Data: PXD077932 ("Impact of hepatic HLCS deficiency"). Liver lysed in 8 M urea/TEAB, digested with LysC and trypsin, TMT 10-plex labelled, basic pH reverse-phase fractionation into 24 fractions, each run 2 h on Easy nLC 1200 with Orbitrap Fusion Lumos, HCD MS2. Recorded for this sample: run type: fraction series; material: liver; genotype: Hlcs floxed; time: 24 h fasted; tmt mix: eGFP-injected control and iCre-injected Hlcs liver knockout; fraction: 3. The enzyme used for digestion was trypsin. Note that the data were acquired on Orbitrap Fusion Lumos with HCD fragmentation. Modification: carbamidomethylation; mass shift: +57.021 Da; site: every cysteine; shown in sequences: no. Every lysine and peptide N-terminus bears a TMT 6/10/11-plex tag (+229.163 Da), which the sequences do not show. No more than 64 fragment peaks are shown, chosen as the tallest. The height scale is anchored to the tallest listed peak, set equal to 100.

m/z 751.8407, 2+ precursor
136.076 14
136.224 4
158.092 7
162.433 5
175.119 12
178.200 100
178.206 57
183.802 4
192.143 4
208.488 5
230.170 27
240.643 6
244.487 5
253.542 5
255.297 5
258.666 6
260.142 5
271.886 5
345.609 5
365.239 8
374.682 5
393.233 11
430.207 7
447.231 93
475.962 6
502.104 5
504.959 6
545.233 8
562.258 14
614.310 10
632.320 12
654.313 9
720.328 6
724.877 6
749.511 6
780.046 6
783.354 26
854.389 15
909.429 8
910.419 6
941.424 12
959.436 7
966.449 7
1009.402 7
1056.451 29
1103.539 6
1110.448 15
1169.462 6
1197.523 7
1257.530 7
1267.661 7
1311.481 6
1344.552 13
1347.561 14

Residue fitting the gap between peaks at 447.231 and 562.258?
It works out to 115.027, which fits asparagine (N) with deamidation (residue mass 115.027).

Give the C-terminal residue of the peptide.
R (arginine).

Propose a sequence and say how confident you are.
YTCEASN[+0.9840]GSGAR, probability 99%

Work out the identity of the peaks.
136.076 (Imm-Y), 158.092 (y1-NH3+), 175.119 (y1+), 230.170 (tag ion), 365.239 (a1+), 393.233 (b1+), 430.207 (y5-NH3+), 447.231 (y5+), 545.233 (y6-NH3+), 562.258 (y6+), 654.313 (b3+), 720.328 (y8+), 783.354 (b4+), 854.389 (b5+), 941.424 (b6+), 1009.402 (y10+), 1056.451 (b7+), 1110.448 (y11+), 1257.530 (b10+)

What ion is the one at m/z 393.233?
The signal at m/z 393.233 is annotated b1+: the first residue (Y), charge 1+.

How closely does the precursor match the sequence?
The m/z should be 751.8408 in theory, so the error is -0.1 ppm.